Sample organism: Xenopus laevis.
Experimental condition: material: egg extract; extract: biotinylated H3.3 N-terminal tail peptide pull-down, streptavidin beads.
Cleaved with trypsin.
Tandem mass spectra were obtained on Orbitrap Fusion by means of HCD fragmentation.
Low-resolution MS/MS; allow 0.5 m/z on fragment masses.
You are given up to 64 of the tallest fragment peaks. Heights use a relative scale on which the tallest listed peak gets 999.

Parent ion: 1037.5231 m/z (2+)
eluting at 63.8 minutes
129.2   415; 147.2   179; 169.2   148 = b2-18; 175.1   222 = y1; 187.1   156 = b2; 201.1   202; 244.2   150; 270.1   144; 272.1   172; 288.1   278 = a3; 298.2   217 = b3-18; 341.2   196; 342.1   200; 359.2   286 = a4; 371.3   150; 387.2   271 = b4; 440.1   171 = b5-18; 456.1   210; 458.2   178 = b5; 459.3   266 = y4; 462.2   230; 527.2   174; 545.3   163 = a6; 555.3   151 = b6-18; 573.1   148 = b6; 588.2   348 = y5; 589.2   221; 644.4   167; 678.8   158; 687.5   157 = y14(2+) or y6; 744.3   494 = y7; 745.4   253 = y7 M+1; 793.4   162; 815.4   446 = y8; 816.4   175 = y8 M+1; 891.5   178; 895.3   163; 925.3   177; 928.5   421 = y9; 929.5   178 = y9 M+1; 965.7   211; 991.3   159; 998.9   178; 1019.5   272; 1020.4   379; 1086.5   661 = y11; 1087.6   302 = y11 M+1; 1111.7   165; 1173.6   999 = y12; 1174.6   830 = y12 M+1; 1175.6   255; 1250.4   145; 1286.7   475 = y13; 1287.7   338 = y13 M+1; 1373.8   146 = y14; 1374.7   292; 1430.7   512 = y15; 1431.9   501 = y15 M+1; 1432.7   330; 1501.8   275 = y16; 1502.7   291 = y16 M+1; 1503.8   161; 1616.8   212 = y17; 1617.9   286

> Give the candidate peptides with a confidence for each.
1) VSEAADAGSLSGTLAGVEGQVR: 99%

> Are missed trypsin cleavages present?
None present.

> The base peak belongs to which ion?
m/z 1173.6 is assigned as y12, that is, the last 12 residues (SGTLAGVEGQVR), charge 1+.